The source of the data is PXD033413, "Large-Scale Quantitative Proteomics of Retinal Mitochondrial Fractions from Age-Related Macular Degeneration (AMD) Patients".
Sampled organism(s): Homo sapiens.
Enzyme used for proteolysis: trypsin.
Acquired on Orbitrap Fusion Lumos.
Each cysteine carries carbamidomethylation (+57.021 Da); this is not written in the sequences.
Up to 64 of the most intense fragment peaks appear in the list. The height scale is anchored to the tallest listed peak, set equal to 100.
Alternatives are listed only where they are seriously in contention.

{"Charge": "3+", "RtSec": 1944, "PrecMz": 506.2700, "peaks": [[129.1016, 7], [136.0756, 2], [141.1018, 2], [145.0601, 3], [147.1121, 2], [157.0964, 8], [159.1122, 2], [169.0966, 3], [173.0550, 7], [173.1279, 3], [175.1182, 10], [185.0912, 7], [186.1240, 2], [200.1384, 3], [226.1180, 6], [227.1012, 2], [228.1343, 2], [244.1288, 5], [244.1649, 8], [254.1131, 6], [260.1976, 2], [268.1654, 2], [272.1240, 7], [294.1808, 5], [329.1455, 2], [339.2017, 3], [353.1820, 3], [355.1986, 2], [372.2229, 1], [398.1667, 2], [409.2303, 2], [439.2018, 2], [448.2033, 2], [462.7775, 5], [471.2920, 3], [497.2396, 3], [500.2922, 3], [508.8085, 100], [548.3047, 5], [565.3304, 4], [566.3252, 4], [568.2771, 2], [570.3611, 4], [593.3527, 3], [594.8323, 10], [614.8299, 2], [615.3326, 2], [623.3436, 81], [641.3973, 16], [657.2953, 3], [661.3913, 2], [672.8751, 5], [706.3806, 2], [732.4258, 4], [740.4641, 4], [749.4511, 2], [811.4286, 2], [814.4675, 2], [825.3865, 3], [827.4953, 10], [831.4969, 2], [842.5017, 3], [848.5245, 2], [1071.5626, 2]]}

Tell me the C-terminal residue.
Residue: arginine (R).

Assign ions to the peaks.
mz,ion
175.1182,y1 +R
565.3304,y4 +PHR
749.4511,y6 +AL
848.5245,y7 +V
508.8085,y9++ +PA
566.3252,y10++ +D
594.8323,y11++ +G
623.3436,y12++ +G
672.8751,y13++ +V
173.0550,b2 +DG
272.1240,b3 +V
329.1455,b4 +G
548.3047,y4-NH3
661.3913,y5-NH3
732.4258,y6-NH3
831.4969,y7-NH3
500.2922,y9-NH3++
614.8299,y12-NH3++
254.1131,b3-H2O
145.0601,a2
244.1288,a3
129.1016,internal GV-CO
141.1018,internal PA-CO
157.0964,internal GV
169.0966,internal PA
268.1654,internal PAV
339.2017,internal PAVA
615.3326,y12-NH3++ isotope

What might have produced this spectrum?
DGVGGDPAVALPHRR
Reliability: 0.99
Also possible: -

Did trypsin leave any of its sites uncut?
The chain stayed uncut after R14, which makes 1.

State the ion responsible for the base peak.
Ion: y9++. m/z: 508.8085. Corresponds to the last 9 residues (PAVALPHRR), charge 2+.

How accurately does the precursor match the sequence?
Expected m/z 506.2708; deviation -1.6 ppm.

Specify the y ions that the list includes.
y1, y4, y6, y7, y9, y10, y11, y12 and y13.